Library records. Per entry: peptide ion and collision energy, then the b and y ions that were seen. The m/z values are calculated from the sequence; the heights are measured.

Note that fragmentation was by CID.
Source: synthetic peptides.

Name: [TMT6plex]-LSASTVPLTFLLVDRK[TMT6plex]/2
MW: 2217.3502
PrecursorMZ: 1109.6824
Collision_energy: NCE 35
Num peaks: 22
343.254 7 b1+
376.276 23 y1+
430.286 17 b2+
501.323 13 b3+
532.377 70 y2+
588.355 27 b4+
647.404 23 y3+
689.403 60 b5+
715.950 17 y10++
746.472 10 y4+
765.484 10 y11++
788.472 100 b6+
816.008 7 y12++
859.556 17 y5+
885.524 10 b7+
895.043 7 y14++
922.048 17 b15++
938.559 17 y15++
972.640 33 y6+
998.608 10 b8+
1099.656 7 b9+
1119.709 13 y7+

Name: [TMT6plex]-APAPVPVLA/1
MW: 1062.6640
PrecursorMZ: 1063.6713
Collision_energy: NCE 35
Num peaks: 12
301.207 3 b1+
398.260 3 b2+
399.260 13 y4+
469.297 22 b3+
566.350 5 b4+
595.381 19 y6+
665.418 100 b5+
666.419 7 y7+
762.471 1 b6+
763.471 57 y8+
861.540 44 b7+
974.624 59 b8+

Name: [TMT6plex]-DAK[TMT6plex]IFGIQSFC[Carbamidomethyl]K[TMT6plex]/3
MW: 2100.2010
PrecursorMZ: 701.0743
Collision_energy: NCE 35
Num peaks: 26
345.197 39 b1+
376.276 72 y1+
387.250 11 b3++
416.234 6 b2+
443.792 11 b4++
506.278 6 y6++
517.326 22 b5++
536.306 22 y2+
545.837 56 b6++
602.379 50 b7++
608.323 11 y8++
664.865 50 y9++
666.408 83 b8++
683.375 100 y3+
709.924 17 b9++
770.407 39 y4+
773.492 22 b3+
783.458 11 b10++
843.494 11 y10++
863.474 17 b11++
879.013 22 y11++
886.576 11 b4+
898.465 17 y5+
1011.549 6 y6+
1068.571 11 y7+
1203.750 6 b7+

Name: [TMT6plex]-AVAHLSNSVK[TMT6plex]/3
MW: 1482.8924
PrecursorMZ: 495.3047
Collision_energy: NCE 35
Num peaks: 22
301.207 5 b1+
304.690 100 b4++
338.713 3 y4++
361.232 51 b5++
376.276 63 y1+
382.229 3 y5++
400.276 2 b2+
404.748 51 b6++
438.771 16 y6++
461.769 35 b7++
471.313 28 b3+
475.344 43 y2+
505.285 26 b8++
507.301 2 y7++
542.819 2 y8++
554.819 8 b9++
562.376 25 y3+
608.372 48 b4+
676.419 34 y4+
721.456 4 b5+
763.451 55 y5+
876.535 3 y6+

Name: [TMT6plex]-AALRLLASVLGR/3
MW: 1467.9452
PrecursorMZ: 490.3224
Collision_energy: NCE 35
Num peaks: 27
173.116 1 y3++
175.119 13 y1+
232.140 6 y2+
301.207 7 b1+
301.685 2 y6++
321.218 77 b4++
345.224 20 y3+
372.244 24 b2+
377.760 19 b5++
414.769 3 y8++
434.303 18 b6++
444.293 19 y4+
469.821 17 b7++
485.328 10 b3+
513.337 32 b8++
531.325 56 y5+
549.361 47 y10++
562.871 70 b9++
584.880 24 y11++
602.362 72 y6+
619.413 90 b10++
641.430 2 b4+
647.924 100 b11++
715.446 31 y7+
828.530 32 y8+
1025.667 3 b8+
1124.735 2 b9+

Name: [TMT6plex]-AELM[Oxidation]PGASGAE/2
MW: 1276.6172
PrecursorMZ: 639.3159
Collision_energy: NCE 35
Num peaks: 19
219.098 4 y2+
276.119 5 y3+
301.207 2 b1+
363.151 30 y4+
430.250 3 b2+
434.188 3 y5+
491.210 4 y6+
543.334 11 b3+
588.262 84 y7+
690.369 100 b4+
735.298 6 y8+
787.422 4 b5+
844.444 4 b6+
848.382 2 y9+
915.481 56 b7+
977.424 1 y10+
1002.513 13 b8+
1059.534 4 b9+
1130.571 3 b10+

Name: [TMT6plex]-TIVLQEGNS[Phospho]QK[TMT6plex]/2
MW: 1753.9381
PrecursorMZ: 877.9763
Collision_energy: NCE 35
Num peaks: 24
331.218 11 b1+
376.276 35 y1+
421.702 3 y5++
444.302 27 b2+
504.334 36 y2+
543.370 42 b3+
550.253 13 y7++
606.795 2 y8++
656.454 37 b4+
671.333 5 y3+
712.871 22 y10++
784.513 100 b5+
785.376 12 y4+
842.397 40 y5+
913.556 57 b6+
970.577 9 b7+
971.440 4 y6+
1084.620 16 b8+
1099.498 2 y7+
1212.582 19 y8+
1251.618 2 b9+
1311.651 9 y9+
1379.677 6 b10+
1424.735 3 y10+

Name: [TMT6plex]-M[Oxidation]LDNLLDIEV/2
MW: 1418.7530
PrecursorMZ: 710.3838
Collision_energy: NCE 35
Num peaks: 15
247.129 17 y2+
360.213 7 y3+
377.206 2 b1+
475.240 12 y4+
490.290 5 b2+
588.324 15 y5+
605.317 7 b3+
701.408 56 y6+
719.360 7 b4+
832.444 12 b5+
930.478 5 y8+
945.528 49 b6+
1043.562 5 y9+
1060.555 61 b7+
1173.639 100 b8+

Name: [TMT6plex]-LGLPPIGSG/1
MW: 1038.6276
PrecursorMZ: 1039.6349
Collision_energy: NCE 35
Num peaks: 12
343.254 8 b1+
400.276 27 b2+
430.230 6 y5+
513.360 86 b3+
527.282 100 y6+
610.413 11 b4+
640.366 3 y7+
697.388 3 y8+
707.465 4 b5+
820.549 31 b6+
877.571 17 b7+
964.603 23 b8+

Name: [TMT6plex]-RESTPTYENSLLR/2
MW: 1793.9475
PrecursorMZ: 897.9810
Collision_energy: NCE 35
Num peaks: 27
386.271 33 b1+
401.287 7 y3+
451.251 4 b6++
488.319 15 y4+
498.261 15 y8++
515.314 19 b2+
532.782 7 b7++
597.312 11 y10++
602.362 100 y5+
654.325 37 b9++
697.841 56 b10++
703.394 15 b4+
705.349 7 y12++
731.405 22 y6+
754.383 59 b11++
800.446 4 b5+
810.925 78 b12++
995.516 4 y8+
1064.557 11 b7+
1092.568 85 y9+
1193.616 96 y10+
1280.648 56 y11+
1307.643 15 b9+
1394.675 11 b10+
1409.691 63 y12+
1507.759 15 b11+
1620.843 63 b12+

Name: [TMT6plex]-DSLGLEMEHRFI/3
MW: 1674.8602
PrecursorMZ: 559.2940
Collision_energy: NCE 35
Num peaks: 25
279.170 6 y2+
286.669 40 y4++
345.197 60 b1+
351.190 13 y5++
416.710 34 y6++
432.229 13 b2+
435.271 42 y3+
481.232 26 y7++
537.774 32 y8++
545.313 75 b3+
572.330 77 y4+
602.335 100 b4+
621.305 32 b9++
622.826 17 y10++
666.342 15 y11++
699.356 42 b10++
701.373 62 y5+
715.419 72 b5+
772.890 21 b11++
832.413 51 y6+
844.461 89 b6+
961.456 70 y7+
975.502 32 b7+
1074.540 2 y8+
1104.544 19 b8+